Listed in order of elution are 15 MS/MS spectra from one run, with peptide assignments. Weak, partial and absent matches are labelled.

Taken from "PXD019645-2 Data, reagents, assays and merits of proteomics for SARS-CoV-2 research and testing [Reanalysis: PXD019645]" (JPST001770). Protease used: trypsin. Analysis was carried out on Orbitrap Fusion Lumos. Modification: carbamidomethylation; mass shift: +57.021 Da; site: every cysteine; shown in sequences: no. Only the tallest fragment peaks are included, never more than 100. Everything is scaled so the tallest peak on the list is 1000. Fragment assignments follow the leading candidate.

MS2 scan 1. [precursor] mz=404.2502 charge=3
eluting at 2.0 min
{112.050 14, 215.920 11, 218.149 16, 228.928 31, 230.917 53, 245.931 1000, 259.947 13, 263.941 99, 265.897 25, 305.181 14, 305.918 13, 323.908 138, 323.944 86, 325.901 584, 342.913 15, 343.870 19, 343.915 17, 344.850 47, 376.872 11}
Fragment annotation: none made
Suggested sequence: unassigned

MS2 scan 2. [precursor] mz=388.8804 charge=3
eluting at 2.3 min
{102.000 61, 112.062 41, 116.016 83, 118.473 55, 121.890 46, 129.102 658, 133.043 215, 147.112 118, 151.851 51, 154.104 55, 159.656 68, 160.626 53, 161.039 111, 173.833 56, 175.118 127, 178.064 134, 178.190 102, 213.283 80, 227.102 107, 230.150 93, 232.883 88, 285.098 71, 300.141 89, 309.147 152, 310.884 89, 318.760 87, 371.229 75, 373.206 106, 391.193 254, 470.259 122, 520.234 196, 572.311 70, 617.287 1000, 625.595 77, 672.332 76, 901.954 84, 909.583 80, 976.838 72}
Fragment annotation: none made
Suggested sequence: unidentified

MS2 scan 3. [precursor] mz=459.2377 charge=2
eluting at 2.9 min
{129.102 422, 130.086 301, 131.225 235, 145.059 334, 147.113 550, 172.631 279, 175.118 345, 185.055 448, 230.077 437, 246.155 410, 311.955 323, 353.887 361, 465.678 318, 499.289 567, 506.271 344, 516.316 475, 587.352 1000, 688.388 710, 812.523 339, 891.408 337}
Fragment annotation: {"587.352": "y5", "688.388": "y6", "499.289": "y4-NH3", "147.113": "y1", "516.316": "y4", "230.077": "b2", "129.102": "y1-H2O", "130.086": "y1-NH3"}
Suggested sequence: DNTAQQIK
Probability: 0.90
Mods: none
Precursor mass error: -0.6 ppm
Cleavages seen: 4 of 7
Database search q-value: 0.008

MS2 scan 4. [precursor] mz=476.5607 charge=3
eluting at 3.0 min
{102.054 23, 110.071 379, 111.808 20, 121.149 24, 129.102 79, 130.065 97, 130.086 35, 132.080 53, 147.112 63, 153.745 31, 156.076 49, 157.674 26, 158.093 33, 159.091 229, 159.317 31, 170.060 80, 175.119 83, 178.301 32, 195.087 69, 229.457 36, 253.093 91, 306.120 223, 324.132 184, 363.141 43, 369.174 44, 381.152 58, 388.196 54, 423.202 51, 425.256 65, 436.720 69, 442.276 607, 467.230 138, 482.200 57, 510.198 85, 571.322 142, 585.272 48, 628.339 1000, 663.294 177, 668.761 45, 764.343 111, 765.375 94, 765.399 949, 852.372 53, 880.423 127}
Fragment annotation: none made
Suggested sequence: no peptide assigned

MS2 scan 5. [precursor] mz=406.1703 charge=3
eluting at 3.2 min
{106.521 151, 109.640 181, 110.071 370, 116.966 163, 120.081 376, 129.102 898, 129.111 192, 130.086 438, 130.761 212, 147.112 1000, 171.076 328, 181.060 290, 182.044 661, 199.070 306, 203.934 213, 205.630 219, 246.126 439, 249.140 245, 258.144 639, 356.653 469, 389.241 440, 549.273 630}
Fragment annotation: none made
Suggested sequence: none found

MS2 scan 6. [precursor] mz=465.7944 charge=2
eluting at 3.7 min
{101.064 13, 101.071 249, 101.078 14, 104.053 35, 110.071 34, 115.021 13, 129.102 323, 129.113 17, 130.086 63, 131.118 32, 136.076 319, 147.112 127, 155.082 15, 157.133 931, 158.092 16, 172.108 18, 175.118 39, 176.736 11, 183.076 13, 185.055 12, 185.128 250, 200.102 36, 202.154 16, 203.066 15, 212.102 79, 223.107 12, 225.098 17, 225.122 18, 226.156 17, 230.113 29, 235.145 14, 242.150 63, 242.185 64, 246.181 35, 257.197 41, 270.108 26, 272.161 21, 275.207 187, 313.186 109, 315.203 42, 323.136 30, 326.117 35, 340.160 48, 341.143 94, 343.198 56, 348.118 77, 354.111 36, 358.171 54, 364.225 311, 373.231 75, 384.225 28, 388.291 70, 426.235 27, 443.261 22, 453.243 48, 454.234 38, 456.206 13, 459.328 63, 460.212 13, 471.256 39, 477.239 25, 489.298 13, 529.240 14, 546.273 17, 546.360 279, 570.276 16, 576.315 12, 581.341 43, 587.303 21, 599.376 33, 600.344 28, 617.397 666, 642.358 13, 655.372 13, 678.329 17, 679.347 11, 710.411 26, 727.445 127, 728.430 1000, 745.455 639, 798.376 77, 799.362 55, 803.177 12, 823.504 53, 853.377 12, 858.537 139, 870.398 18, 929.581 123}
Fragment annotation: none made
Suggested sequence: unassigned

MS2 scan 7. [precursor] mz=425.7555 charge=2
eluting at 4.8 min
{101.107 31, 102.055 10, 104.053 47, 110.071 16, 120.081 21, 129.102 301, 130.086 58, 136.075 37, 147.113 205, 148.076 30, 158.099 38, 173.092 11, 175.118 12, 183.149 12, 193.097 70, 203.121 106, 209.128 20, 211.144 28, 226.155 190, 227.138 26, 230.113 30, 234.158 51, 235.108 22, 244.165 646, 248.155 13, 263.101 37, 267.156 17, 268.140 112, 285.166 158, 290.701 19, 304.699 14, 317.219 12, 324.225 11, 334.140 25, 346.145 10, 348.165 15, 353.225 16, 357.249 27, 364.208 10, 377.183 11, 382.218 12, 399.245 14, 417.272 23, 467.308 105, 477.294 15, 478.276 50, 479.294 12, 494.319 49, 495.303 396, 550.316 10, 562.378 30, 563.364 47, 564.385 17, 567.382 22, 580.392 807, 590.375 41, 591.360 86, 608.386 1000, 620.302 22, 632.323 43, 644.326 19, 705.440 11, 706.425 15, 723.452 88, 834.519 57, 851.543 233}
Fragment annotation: none made
Suggested sequence: no confident match

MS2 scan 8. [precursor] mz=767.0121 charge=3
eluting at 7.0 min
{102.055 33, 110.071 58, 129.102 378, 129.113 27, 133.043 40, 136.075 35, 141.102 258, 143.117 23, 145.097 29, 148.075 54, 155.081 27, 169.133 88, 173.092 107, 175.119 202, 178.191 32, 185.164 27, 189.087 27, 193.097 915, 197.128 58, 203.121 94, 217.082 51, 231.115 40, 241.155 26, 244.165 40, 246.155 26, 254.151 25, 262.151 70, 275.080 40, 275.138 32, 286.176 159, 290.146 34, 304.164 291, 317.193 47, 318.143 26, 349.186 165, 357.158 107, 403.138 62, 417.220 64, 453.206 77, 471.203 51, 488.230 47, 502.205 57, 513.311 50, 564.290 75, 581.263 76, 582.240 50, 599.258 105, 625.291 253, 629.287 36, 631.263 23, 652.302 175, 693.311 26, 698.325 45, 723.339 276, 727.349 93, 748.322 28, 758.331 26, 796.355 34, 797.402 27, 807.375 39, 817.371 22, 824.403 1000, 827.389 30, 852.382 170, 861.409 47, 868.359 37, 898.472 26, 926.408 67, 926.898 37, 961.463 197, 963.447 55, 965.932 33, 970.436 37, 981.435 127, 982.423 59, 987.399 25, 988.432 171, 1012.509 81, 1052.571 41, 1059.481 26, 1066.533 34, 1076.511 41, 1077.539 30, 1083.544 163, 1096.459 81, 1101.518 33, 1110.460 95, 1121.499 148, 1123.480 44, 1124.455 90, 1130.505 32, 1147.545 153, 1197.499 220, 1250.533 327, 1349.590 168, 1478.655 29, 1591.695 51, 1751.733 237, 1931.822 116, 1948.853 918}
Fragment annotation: none made
Suggested sequence: unassigned

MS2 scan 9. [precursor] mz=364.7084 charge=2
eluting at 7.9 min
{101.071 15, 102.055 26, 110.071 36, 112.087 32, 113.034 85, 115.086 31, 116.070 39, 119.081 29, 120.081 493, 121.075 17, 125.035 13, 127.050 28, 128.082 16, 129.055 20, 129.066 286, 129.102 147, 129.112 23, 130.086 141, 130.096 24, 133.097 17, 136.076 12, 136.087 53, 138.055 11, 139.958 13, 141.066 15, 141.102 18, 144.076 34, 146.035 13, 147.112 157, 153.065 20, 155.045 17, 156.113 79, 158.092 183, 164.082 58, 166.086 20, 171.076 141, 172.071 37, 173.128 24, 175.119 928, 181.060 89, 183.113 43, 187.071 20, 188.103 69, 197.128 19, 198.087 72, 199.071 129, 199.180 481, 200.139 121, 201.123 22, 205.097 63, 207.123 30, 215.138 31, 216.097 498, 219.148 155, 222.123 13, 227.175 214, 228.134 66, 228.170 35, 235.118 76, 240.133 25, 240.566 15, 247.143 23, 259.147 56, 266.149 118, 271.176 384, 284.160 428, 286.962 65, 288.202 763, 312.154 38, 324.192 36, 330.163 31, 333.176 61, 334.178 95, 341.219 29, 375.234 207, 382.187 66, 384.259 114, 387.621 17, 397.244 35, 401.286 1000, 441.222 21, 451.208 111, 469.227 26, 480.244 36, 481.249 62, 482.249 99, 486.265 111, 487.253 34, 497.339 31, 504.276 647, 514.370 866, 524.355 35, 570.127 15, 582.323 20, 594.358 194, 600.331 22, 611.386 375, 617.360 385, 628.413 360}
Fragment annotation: none made
Suggested sequence: unidentified

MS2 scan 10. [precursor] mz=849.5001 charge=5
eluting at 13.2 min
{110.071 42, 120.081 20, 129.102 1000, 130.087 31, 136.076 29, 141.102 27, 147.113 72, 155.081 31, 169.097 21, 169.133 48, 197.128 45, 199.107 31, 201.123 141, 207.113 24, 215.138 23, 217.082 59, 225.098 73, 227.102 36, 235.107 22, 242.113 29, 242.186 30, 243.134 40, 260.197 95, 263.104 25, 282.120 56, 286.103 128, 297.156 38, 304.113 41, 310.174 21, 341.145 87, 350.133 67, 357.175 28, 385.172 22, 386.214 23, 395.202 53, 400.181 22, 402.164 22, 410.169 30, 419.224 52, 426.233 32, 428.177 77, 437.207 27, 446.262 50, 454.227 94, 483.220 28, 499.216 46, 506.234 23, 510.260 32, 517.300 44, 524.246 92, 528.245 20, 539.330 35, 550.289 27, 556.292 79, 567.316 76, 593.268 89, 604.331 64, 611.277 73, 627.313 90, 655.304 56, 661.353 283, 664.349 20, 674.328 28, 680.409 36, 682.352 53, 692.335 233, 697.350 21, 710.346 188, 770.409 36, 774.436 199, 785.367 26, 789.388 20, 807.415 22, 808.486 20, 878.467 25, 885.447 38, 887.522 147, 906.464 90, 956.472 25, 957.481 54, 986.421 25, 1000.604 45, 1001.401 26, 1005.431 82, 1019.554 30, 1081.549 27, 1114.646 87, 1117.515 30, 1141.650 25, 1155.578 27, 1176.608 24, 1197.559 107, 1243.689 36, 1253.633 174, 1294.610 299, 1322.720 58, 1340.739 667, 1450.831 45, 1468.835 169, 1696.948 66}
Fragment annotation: none made
Suggested sequence: unidentified

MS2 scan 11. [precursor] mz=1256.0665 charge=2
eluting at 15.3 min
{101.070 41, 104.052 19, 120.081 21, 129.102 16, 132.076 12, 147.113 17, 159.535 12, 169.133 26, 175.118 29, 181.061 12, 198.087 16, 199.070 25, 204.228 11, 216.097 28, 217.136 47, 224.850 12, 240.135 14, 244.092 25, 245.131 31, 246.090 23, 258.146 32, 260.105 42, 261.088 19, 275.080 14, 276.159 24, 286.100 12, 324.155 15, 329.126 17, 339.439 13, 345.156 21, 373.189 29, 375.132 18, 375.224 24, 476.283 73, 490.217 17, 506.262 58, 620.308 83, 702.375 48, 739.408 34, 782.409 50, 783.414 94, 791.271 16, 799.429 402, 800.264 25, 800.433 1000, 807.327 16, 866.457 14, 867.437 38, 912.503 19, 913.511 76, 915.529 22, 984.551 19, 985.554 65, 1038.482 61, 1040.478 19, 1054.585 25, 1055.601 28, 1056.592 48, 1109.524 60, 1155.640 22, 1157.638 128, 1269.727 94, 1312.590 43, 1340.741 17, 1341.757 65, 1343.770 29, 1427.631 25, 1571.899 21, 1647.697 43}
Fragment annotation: none made
Suggested sequence: unknown

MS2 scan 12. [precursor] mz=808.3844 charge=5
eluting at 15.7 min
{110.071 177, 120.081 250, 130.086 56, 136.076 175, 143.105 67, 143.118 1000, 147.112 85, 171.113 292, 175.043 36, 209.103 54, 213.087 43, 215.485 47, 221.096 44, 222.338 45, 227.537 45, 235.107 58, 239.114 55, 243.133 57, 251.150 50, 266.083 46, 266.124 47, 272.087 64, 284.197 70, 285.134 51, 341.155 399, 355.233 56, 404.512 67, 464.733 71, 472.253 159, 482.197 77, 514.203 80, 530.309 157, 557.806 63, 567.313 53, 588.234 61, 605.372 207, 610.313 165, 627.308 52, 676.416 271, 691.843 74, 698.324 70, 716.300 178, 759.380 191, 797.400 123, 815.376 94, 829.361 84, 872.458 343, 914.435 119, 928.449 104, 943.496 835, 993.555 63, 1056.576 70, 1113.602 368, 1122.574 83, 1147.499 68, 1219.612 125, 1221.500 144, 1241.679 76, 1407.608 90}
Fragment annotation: none made
Suggested sequence: unassigned

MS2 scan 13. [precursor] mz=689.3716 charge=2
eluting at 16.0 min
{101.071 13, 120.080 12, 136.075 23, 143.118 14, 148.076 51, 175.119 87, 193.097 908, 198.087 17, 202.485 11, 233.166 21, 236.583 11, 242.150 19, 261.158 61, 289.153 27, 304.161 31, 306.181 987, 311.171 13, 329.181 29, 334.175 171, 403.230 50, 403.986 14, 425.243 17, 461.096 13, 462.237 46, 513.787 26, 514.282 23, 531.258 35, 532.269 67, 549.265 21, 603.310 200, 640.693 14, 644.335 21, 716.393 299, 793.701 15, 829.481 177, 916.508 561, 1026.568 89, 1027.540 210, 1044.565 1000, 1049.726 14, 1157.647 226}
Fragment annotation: none made
Suggested sequence: no reliable match

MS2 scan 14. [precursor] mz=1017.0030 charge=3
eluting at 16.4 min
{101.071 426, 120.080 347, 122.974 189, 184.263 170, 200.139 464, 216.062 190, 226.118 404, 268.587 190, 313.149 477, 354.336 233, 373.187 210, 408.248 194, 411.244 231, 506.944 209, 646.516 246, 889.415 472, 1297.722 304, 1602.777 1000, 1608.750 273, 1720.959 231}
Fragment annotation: none made
Suggested sequence: unknown

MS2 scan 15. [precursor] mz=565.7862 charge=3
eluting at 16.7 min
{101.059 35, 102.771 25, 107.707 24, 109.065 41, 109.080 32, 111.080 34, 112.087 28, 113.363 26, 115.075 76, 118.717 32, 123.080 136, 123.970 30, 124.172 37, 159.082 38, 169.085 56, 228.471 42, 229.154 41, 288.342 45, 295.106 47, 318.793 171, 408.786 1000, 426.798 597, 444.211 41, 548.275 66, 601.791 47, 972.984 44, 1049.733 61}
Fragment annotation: none made
Suggested sequence: unassigned